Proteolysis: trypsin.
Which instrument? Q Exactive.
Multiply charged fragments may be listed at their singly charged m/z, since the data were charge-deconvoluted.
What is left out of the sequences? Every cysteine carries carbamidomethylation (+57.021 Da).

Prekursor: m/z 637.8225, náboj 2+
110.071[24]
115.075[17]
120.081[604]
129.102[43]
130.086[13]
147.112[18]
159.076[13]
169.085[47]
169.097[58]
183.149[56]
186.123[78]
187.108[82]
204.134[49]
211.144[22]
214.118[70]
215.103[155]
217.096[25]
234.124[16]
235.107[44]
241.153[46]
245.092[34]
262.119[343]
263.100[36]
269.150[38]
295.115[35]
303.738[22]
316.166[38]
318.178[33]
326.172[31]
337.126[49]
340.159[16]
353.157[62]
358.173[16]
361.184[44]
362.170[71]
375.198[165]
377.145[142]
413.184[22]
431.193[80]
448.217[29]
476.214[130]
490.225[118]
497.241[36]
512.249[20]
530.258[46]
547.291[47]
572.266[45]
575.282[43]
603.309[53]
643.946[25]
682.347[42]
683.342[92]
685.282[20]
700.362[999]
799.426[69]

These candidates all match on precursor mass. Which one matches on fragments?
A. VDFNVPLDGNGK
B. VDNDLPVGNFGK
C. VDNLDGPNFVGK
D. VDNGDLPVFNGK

Final answer: A, VDFNVPLDGNGK.

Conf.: high, 99%
Fragment assignments:
| m/z | ion |
|---|---|
| 700.36 | y7 |
| 120.08 | imm F |
| 262.12 | internal FN |
| 375.20 | y4 |
| 215.10 | b2 |
| 377.15 | internal DFN |
| 476.21 | b4 |
| 490.23 | y5 |
| 683.34 | y7-17 |
| 187.11 | a2 |
| 186.12 | y2-18 |
| 362.17 | b3 |
| 214.12 | internal NV |
| 799.43 | y8 |
| 183.15 | internal PL-28 |
| 603.31 | y6 |
| 204.13 | y2 |
| 547.29 | a5 |
| 361.18 | internal FNV |
| 235.11 | internal DF-28 |
| 129.10 | y1-18 |
| 575.28 | b5 |
| 682.35 | y7-18 |
| 263.10 | internal DF |
| 318.18 | y3 |
| 326.17 | internal PLD |
| 448.22 | a4 |
| 211.14 | internal PL |
| 147.11 | y1 |
| 358.17 | y4-17 |
| 234.12 | internal FN-28 |
| 130.09 | y1-17 |